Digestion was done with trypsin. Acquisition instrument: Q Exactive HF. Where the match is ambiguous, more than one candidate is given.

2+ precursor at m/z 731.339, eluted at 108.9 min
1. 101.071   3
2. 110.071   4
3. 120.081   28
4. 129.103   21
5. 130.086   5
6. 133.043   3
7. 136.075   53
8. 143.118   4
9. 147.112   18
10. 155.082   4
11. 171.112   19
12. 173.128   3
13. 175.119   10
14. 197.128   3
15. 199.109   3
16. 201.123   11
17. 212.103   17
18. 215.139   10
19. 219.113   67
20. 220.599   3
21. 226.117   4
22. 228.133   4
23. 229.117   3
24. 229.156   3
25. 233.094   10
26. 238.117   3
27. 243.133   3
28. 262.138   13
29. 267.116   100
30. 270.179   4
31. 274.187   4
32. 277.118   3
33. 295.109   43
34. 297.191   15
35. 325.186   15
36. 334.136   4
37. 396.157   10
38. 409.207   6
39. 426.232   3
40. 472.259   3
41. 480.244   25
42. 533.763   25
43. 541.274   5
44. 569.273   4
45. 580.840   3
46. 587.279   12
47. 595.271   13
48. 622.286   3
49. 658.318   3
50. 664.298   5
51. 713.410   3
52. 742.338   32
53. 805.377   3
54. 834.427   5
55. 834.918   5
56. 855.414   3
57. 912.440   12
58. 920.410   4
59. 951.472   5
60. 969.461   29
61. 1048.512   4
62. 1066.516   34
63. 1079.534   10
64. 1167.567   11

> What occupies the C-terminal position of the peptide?
Lysine, i.e. K.

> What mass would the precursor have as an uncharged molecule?
The calculation (m/z − 1.00728) × 2 returns 1460.663 Da.

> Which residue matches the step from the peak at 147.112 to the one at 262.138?
That is a gap of 115.026, so it matches aspartate (D) (residue mass 115.027).

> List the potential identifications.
{"YMTPGGIFDAFDK": "99%"}

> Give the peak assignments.
imm. F (120.081); y1-H2O (129.103); y1-NH3 (130.086); imm. Y (136.075); int(GI-CO) (143.118); y1 (147.112); int(PG) (155.082); int(GI) (171.112); int(TP) (199.109); int(PGG) (212.103); int(AF) (219.113); int(GGI) (228.133); int(MT) (233.094); y2 (262.138); a2 (267.116); b2 (295.109); int(PGGI) (325.186); int(FDA) (334.136); b3 (396.157); y3 (409.207); int(PGGIF) (472.259); y4 (480.244); y10^2 (533.763); int(PGGIFD) (587.279); y5 (595.271); y6 (742.338); y7 (855.414); y8 (912.440); y9 (969.461); y10-H2O (1048.512); y10 (1066.516); y11 (1167.567)

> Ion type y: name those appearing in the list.
y1, y2, y3, y4, y5, y6, y7, y8, y9, y10 and y11.

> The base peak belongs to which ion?
m/z 267.116: a2, the first 2 residues (YM), charge 1+, minus CO.

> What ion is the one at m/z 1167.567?
For m/z 1167.567, the assignment is y11: the last 11 residues (TPGGIFDAFDK), charge 1+.

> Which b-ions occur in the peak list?
b2 and b3.